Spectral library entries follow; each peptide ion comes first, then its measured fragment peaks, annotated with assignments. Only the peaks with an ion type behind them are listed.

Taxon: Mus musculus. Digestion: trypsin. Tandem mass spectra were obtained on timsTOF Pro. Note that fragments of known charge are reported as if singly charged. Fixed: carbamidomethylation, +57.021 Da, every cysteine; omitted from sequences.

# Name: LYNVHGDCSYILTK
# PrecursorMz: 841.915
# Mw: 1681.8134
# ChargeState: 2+
• 361.244		3 <y3+>
• 391.193		6 <b3+>
• 462.269		3 <a4+>
• 474.322		2 <y4+>
• 490.264		2 <b4+>
• 627.321		4 <b5+>
• 684.343		2 <b6+>
• 724.420		2 <y6+>
• 785.373		2 <y13++>
• 799.366		1 <b7+>
• 959.397		2 <b8+>
• 1046.429		2 <b9+>
• 1181.495		2 <a10+>
• 1191.470		1 <b10-H2O+>
• 1193.562		12 <y10+>
• 1209.499		4 <b10+>
• 1292.621		5 <y11+>
• 1322.583		4 <b11+>
• 1406.672		8 <y12+>
• 1536.716		2 <b13+>
• 1682.819		100 <parent+>
Posterior probability: 0.99

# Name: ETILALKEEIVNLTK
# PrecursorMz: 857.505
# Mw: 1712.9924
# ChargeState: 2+
• 231.095		5 <b2+>
• 475.287		10 <y4+>
• 510.289		7 <b5-H2O+>
• 574.350		4 <y5+>
• 641.381		7 <b6+>
• 687.440		3 <y6+>
• 742.456		5 <y13++>
• 784.467		4 <y14-NH3++>
• 848.501		13 <parent-H2O++>
• 945.519		5 <y8+>
• 1027.564		6 <b9+>
• 1073.616		11 <y9+>
• 1186.700		6 <y10+>
• 1257.735		11 <y11+>
• 1370.823		16 <y12+>
• 1714.002		100 <parent+>
Posterior probability: 0.99

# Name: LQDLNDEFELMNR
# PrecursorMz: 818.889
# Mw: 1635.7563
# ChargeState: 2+
• 357.175		92 <b3+>
• 533.281		83 <y4+>
• 584.298		33 <b5+>
• 662.333		56 <y5+>
• 809.400		39 <y6+>
• 810.359		49 <parent-NH3++>
• 938.442		64 <y7+>
• 1053.465		41 <y8+>
• 1167.515		90 <y9+>
• 1280.595		23 <y10+>
• 1395.631		100 <y11+>
Posterior probability: 0.99